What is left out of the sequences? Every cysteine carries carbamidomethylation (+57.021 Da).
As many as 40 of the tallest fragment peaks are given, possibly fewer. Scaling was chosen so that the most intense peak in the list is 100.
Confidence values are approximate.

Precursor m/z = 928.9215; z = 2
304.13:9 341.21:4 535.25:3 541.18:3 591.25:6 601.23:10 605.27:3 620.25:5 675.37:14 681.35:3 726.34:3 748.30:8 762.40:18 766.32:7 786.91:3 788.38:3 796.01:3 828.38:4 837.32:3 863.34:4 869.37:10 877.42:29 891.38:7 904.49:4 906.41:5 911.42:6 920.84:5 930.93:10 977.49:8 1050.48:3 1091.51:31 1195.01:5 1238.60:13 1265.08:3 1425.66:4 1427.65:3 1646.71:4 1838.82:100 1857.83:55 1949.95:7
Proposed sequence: W[+15.9949]TEWFDVDSPTSGSVK
How sure: 0.35
Precursor neutral mass: 1855.828 Da
Fragment annotation:
675.37  y(7)
762.40  y(8)
877.42  y(9)
1091.51  y(11)
1238.60  y(12)
304.13  b(2)
766.32  b(5)
601.23  b(4)-H2O
748.30  b(5)-H2O
863.34  b(6)-H2O

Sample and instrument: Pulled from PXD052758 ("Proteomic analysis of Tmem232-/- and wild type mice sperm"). Sampled organism(s): Mus musculus. The study asks how loss of the transmembrane protein TMEM232 causes immotile, malformed sperm and male infertility in mice. Sperm from caudal epididymides of three Tmem232 knockout and three wild-type adult mice were compared by TMT-labelled quantitative proteomics. Experimental condition: material: sperm from caudal epididymis; time: 8 weeks old; multiplexed genotypes: Tmem232 knockout and wild type. Digest: trypsin. Instrument: timsTOF Pro. The software merged each recognised isotope cluster into one peak at charge 1.